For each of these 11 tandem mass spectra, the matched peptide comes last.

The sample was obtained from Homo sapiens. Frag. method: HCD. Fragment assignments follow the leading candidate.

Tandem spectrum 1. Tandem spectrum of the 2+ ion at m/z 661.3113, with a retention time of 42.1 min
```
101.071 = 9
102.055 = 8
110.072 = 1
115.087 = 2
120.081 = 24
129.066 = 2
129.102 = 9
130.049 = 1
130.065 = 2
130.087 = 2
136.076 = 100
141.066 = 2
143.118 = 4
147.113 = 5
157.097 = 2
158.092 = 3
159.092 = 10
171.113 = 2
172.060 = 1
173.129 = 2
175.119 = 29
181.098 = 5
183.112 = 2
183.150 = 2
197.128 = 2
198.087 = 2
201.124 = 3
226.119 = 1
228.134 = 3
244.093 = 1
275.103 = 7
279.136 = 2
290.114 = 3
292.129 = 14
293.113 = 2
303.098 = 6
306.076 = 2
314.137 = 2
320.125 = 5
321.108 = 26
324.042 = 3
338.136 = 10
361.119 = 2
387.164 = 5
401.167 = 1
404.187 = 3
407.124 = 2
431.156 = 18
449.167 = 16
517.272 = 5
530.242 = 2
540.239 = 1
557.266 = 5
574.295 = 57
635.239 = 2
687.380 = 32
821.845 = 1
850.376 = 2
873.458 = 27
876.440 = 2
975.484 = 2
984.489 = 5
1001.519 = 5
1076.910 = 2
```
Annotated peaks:
101.071: imm(Q)
130.049: a1
136.076: imm(Y)
143.118: internal IG-CO
158.092: y1-NH3
159.092: imm(W)
171.113: internal IG
175.119: y1
228.134: internal LN
279.136: y5-NH3^2+
292.129: internal YQ
293.113: a2
303.098: b2-H2O
321.108: b2
387.164: y3-NH3
404.187: y3
431.156: b3-H2O
449.167: b3
517.272: y4
557.266: y5-NH3
574.295: y5
687.380: y6
873.458: y7
984.489: y8-NH3
1001.519: y8
Likeliest peptide: [Acetyl]-DYQWIGLNDR
Est. probability: 0.99
Could also be: none

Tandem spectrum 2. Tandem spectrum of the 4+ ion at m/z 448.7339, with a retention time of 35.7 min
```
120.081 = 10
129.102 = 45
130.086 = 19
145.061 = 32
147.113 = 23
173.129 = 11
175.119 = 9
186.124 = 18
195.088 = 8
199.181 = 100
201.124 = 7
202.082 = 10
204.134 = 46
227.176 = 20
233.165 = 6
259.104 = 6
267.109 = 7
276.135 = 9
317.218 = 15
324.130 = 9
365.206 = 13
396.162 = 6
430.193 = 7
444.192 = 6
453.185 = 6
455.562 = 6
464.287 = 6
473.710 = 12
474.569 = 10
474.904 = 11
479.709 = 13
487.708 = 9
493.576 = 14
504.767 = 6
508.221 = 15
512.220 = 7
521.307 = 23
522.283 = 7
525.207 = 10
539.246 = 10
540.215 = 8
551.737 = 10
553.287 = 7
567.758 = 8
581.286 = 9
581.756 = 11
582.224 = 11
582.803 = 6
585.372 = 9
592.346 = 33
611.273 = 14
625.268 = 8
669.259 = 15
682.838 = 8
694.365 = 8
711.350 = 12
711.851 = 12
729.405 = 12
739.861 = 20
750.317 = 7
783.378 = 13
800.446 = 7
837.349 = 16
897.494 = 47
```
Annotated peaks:
120.081: imm(F)
129.102: y1-H2O
130.086: y1-NH3
145.061: internal SG
147.113: y1
173.129: internal LS-CO
186.124: y2-H2O
195.088: internal GH
199.181: a2
201.124: internal LS
202.082: internal SGG
204.134: y2
227.176: b2
259.104: internal SGGG
267.109: internal HE
276.135: internal AGF
317.218: y3
324.130: internal GHE
365.206: y7^2+
455.562: y14^3+
464.287: y4
474.569: y15^3+
474.904: y15^3+ isotope
493.576: y16^3+
504.767: y10-H2O^2+
521.307: y5
581.286: internal PAHAGF
592.346: y6
682.838: y14^2+
711.350: y15^2+
711.851: y15^2+ isotope
729.405: y7
739.861: y16^2+
783.378: y17^2+
800.446: y8
897.494: y9
Likeliest peptide: LLSGGGSGHEPAHAGFIGK
Est. probability: 0.99
Could also be: none

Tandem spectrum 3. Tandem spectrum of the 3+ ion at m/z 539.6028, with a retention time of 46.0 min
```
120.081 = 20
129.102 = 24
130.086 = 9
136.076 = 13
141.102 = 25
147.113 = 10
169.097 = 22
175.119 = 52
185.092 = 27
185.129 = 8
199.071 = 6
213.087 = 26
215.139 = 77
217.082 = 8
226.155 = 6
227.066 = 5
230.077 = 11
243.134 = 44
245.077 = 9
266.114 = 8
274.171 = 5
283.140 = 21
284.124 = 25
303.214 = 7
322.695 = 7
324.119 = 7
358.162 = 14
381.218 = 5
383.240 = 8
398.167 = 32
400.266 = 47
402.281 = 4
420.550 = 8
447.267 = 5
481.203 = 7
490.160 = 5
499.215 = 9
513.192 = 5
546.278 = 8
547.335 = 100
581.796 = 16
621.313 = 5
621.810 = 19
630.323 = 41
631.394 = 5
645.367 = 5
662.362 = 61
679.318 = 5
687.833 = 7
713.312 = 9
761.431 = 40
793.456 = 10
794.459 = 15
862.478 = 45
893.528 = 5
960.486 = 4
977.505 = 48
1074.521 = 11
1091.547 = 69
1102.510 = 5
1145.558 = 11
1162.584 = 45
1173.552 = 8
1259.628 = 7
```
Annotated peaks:
120.081: imm(F)
141.102: internal PA-CO
169.097: internal PA
175.119: y1
185.092: internal DP-CO
199.071: internal DT-H2O
213.087: internal DP
215.139: a2
217.082: internal DT
226.155: internal PK
227.066: internal ED-H2O
230.077: internal ND
243.134: b2
245.077: internal ED
274.171: y4^2+
283.140: internal PAN
284.124: internal DPA
303.214: y2
358.162: b3
381.218: y6^2+
383.240: y3-NH3
398.167: internal DPAN
400.266: y3
420.550: y11^3+
499.215: internal PANDT
546.278: y9^2+
547.335: y4
581.796: y10^2+
621.313: y11-H2O^2+
621.810: y11-NH3^2+
630.323: y11^2+
662.362: y5
679.318: y12-NH3^2+
687.833: y12^2+
761.431: y6
862.478: y7
960.486: y8-NH3
977.505: y8
1074.521: y9-NH3
1091.547: y9
1145.558: y10-NH3
1162.584: y10
1259.628: y11
Likeliest peptide: IEDPANDTVDFPKR
Est. probability: 0.99
Could also be: none

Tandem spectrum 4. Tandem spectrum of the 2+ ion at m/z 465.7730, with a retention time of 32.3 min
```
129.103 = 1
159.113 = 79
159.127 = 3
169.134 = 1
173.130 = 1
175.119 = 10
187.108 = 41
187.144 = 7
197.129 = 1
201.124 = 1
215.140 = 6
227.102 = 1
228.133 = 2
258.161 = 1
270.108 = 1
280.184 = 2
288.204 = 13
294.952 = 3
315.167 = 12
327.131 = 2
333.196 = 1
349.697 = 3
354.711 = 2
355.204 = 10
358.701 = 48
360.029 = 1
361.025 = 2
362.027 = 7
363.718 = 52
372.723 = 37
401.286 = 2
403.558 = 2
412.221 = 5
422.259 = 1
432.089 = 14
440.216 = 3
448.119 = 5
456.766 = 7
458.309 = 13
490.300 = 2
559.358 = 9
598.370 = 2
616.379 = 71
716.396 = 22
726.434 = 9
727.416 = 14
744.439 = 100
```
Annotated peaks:
159.113: a2
175.119: y1
187.108: b2
228.133: internal VQ
280.184: y5^2+
288.204: y2
315.167: b3
363.718: y7-H2O^2+
372.723: y7^2+
401.286: y3
422.259: y8^2+
456.766: prec-H2O^2+
458.309: y4
559.358: y5
598.370: y6-H2O
616.379: y6
726.434: y7-H2O
727.416: y7-NH3
744.439: y7
Likeliest peptide: SVQGTGLIR
Est. probability: 0.99
Could also be: none

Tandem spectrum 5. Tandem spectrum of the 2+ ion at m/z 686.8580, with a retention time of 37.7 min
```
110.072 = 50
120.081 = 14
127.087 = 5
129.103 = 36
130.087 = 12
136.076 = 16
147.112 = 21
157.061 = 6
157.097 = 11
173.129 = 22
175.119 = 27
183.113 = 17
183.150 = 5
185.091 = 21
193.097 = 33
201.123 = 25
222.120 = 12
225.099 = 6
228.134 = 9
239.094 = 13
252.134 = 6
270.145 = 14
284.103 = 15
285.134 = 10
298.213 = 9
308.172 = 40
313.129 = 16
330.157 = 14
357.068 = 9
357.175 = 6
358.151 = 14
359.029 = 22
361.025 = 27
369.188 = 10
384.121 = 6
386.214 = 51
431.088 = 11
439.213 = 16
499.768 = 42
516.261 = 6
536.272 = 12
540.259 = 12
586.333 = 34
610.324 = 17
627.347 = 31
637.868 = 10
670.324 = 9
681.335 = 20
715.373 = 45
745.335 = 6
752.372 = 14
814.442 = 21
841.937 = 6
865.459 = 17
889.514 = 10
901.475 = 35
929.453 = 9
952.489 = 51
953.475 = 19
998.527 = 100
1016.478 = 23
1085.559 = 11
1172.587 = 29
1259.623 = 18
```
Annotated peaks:
157.097: internal SP-CO
173.129: a2
175.119: y1
183.113: b2-H2O
185.091: internal SP
201.123: b2
270.145: b3-H2O
357.175: b4-H2O
369.188: y4-NH3
386.214: y4
499.768: y10^2+
586.333: y6
715.373: y7
814.442: y8
901.475: y9
998.527: y10
1085.559: y11
1172.587: y12
1259.623: y13
Likeliest peptide: ISSSPSVESLPGGR
Est. probability: 0.99
Could also be: none

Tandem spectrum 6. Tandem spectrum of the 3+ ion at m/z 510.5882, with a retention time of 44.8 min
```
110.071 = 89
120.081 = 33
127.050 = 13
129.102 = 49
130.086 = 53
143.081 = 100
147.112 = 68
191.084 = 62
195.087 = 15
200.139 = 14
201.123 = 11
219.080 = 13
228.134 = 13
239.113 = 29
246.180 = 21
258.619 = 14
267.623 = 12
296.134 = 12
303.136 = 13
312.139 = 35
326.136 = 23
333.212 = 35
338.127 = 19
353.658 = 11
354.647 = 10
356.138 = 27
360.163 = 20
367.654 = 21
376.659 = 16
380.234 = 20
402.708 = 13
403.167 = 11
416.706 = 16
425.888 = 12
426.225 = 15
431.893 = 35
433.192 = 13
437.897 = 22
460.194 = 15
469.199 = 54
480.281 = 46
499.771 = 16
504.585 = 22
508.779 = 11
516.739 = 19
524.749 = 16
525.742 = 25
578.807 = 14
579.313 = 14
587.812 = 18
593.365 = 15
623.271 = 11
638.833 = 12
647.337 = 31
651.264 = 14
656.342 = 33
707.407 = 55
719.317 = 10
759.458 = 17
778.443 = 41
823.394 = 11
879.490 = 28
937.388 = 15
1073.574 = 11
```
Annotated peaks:
110.071: imm(H)
120.081: imm(F)
129.102: y1-H2O
130.086: y1-NH3
147.112: y1
191.084: a2
195.087: internal GH
200.139: internal NI-CO
219.080: b2
228.134: internal NI
239.113: internal HT
246.180: y2
296.134: internal HTG
326.136: b6^2+
333.212: y3
338.127: b3-H2O
356.138: b3
367.654: b7-H2O^2+
376.659: b7^2+
433.192: internal HTGH
437.897: y12^3+
460.194: b9-H2O^2+
469.199: b9^2+
480.281: y4
499.771: y9-H2O^2+
504.585: prec-H2O^3+
508.779: y9^2+
516.739: b10-H2O^2+
525.742: b10^2+
578.807: y11-H2O^2+
579.313: y11-H2O^2+ isotope
587.812: y11^2+
593.365: y5
623.271: a6
647.337: y12-H2O^2+
651.264: b6
656.342: y12^2+
707.407: y6
778.443: y7
879.490: y8
937.388: b9
1073.574: y10
Likeliest peptide: SMHTGHTANIFSVK
Est. probability: 0.99
Could also be: none

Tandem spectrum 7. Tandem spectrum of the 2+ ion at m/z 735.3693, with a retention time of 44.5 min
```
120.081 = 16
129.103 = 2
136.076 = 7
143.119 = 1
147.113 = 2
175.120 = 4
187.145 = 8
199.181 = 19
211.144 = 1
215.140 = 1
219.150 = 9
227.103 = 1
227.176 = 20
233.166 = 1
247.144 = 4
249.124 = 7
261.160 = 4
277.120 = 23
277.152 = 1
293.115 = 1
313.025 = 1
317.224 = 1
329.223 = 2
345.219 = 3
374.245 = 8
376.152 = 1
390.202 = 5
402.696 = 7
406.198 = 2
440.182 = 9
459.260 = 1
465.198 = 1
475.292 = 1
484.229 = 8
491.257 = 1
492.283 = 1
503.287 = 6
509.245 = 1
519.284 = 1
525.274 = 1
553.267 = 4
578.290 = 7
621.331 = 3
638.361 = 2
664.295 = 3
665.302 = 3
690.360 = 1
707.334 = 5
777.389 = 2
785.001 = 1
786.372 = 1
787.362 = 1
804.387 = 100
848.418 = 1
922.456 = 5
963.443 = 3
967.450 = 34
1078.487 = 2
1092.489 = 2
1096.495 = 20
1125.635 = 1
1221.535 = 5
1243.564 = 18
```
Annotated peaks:
120.081: imm(F)
136.076: imm(Y)
175.120: y1
199.181: a2
227.103: internal PE
227.176: b2
233.166: internal LF-CO
249.124: internal FE-CO
261.160: internal LF
277.120: internal FE
293.115: internal EY
374.245: b3
390.202: internal LFE
402.696: y8^2+
440.182: internal FEY
475.292: a4
484.229: y9^2+
491.257: y5
503.287: b4
553.267: internal LFEY
578.290: y6
707.334: y7
786.372: y8-H2O
787.362: y8-NH3
804.387: y8
967.450: y9
1078.487: y10-H2O
1096.495: y10
1243.564: y11
Likeliest peptide: LLFEYPESSSAAR
Est. probability: 0.99
Could also be: none

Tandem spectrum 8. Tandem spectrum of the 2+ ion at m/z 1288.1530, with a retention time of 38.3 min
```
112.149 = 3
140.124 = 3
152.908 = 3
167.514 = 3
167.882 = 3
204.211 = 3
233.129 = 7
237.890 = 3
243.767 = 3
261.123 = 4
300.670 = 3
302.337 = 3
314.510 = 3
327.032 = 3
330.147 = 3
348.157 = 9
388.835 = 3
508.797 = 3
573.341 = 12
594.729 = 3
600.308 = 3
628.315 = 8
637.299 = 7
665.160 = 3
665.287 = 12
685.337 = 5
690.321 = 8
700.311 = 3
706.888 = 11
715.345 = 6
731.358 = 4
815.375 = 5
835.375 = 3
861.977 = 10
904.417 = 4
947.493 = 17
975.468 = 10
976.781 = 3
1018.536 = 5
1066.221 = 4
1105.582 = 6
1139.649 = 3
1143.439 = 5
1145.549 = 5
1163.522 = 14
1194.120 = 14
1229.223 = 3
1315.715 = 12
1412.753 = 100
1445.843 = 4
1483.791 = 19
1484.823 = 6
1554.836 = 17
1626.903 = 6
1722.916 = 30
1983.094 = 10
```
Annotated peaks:
233.129: internal PY-CO
261.123: internal PY
330.147: internal PYS-H2O
348.157: internal PYS
573.341: y5
690.321: b7
706.888: y13^2+
835.375: b8-H2O
861.977: y17^2+
947.493: y8
1018.536: y9
1105.582: y10
1145.549: b12-H2O
1163.522: b12
1194.120: y23^2+
1315.715: y12
1412.753: y13
1483.791: y14
1554.836: y15
1722.916: y17
Likeliest peptide: STPYSGPYPAAAPPLSAPNYPTISR
Est. probability: 0.90
Could also be: none

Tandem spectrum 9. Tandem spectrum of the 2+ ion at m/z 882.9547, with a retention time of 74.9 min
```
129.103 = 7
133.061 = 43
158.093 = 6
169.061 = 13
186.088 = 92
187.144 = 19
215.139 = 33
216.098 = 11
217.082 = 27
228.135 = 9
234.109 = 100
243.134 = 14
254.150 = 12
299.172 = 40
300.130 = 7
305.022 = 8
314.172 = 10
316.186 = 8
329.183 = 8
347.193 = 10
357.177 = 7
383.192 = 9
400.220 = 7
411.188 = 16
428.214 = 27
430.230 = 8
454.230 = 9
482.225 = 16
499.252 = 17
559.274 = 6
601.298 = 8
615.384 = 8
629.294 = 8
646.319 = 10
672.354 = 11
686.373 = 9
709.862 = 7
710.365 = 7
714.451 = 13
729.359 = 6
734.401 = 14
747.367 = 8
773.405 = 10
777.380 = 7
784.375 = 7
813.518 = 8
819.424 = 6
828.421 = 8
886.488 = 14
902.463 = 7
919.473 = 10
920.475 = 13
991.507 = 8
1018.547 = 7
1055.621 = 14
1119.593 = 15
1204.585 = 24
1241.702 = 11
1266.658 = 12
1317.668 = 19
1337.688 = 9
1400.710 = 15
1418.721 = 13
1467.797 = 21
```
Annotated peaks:
133.061: y1
158.093: a2
169.061: b2-NH3
186.088: b2
187.144: internal IT-CO
215.139: internal IT
216.098: y2-H2O
217.082: y2-NH3
228.135: internal NL
234.109: y2
243.134: internal LE
299.172: b3
314.172: internal LEA
316.186: internal TLT
329.183: y3-H2O
347.193: y3
357.177: internal NLE
400.220: a4
411.188: b4-NH3
428.214: b4
430.230: y4-H2O
482.225: b5-NH3
499.252: b5
629.294: b6-NH3
646.319: b6
709.862: b13^2+
710.365: b13^2+ isotope
729.359: b7-H2O
747.367: b7
828.421: b8-H2O
919.473: y8
1018.547: y9
1119.593: y10
1204.585: b11
1266.658: y11
1317.668: b12
1337.688: y12
1400.710: b13-H2O
1418.721: b13
Likeliest peptide: ANLEAFTVDKDITLTN
Est. probability: 0.99
Could also be: none

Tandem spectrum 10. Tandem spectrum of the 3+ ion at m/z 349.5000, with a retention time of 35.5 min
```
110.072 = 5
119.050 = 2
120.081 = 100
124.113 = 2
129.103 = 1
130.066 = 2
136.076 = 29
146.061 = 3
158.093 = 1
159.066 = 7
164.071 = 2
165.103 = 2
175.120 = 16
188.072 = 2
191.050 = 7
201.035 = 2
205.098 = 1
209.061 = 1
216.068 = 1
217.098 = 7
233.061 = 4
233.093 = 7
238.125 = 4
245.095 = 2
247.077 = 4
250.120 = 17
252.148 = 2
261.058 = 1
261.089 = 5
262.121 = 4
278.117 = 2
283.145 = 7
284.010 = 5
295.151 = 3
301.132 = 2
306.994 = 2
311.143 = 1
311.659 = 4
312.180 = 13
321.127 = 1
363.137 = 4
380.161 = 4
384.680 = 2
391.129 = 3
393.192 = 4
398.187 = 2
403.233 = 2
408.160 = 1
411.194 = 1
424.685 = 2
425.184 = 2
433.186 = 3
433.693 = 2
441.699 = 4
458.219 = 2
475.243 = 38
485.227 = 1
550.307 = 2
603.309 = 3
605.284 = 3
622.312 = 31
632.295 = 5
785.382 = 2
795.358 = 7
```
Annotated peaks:
110.072: imm(H)
120.081: imm(F)
136.076: imm(Y)
158.093: y1-NH3
175.120: y1
238.125: y3^2+
245.095: b2-NH3
250.120: internal NY-CO
262.121: b2
278.117: internal NY
283.145: internal YF-CO
295.151: y2-NH3
301.132: internal YH
311.143: internal YF
311.659: y4^2+
312.180: y2
384.680: y5-NH3^2+
393.192: y5^2+
408.160: b3-NH3
425.184: b3
441.699: y6-NH3^2+
458.219: y3-NH3
475.243: y3
605.284: y4-NH3
622.312: y4
785.382: y5
Likeliest peptide: FNYFYHR
Est. probability: 0.95
Could also be: none

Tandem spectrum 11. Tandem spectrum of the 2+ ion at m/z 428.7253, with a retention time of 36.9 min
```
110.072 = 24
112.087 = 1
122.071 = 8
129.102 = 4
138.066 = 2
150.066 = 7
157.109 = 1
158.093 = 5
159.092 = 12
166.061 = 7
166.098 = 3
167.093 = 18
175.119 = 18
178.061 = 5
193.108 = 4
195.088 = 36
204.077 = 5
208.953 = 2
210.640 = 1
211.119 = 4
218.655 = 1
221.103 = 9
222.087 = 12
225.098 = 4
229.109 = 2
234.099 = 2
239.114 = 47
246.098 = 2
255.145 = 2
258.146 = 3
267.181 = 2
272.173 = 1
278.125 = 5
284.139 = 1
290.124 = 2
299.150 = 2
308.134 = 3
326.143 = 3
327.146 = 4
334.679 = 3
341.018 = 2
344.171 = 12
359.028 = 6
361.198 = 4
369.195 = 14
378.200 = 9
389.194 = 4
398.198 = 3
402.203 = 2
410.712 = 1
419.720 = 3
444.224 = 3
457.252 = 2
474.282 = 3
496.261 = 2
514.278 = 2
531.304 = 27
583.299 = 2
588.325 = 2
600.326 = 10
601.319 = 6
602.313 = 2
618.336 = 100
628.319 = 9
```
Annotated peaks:
110.072: imm(H)
112.087: imm(R-NH3)
157.109: y1-H2O
158.093: y1-NH3
159.092: imm(W)
175.119: y1
211.119: a2
221.103: b2-H2O
225.098: internal HS
239.114: b2
258.146: internal SGL
308.134: b3-H2O
326.143: b3
344.171: y2-NH3
361.198: y2
369.195: y6-H2O^2+
378.200: y6^2+
419.720: prec-H2O^2+
444.224: internal SGLW
457.252: y3-NH3
474.282: y3
514.278: y4-NH3
531.304: y4
600.326: y5-H2O
618.336: y5
Likeliest peptide: THSGLWR
Est. probability: 0.99
Could also be: none